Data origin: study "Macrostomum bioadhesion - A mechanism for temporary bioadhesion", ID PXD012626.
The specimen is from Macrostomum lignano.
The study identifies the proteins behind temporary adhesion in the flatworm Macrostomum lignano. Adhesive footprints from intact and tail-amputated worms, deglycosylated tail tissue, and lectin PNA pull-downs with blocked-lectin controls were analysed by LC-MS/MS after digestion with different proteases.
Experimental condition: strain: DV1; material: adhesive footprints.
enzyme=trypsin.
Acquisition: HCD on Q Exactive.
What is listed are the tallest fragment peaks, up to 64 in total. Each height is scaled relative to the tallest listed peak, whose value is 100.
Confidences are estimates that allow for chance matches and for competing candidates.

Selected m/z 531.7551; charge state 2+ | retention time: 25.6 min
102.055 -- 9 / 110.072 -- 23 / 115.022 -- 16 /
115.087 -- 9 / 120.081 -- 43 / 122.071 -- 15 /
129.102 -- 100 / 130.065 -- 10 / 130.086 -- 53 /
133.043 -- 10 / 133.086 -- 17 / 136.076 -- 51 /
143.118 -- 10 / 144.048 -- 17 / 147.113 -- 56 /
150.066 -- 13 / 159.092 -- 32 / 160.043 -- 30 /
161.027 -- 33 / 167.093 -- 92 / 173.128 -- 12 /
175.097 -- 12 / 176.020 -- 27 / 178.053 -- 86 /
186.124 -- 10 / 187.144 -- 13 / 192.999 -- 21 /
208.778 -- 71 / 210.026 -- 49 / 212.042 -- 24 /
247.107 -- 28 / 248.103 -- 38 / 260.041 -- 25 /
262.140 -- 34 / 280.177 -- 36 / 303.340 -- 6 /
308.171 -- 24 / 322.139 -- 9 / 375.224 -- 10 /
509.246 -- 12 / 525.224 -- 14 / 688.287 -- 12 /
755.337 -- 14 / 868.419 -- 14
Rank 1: H(+57.02)LGC(+57.02)YLDK (confidence 0.45); alternatively (+57.02)-HLGC(+57.02)YLDK (confidence 0.45)
These differ only in where the modification sits.
Ion assignments, assuming the first: 129.102 y1-H2O+; 167.093 a1+; 147.113 y1+; 130.086 y1-NH3+; 136.076 immonium Y; 280.177 a2+; 262.140 y2+; 308.171 b2+; 110.072 immonium H; 755.337 y6+; 868.419 y7+; 525.224 b4+; 688.287 b5+; 133.043 immonium C(cam); 375.224 y3+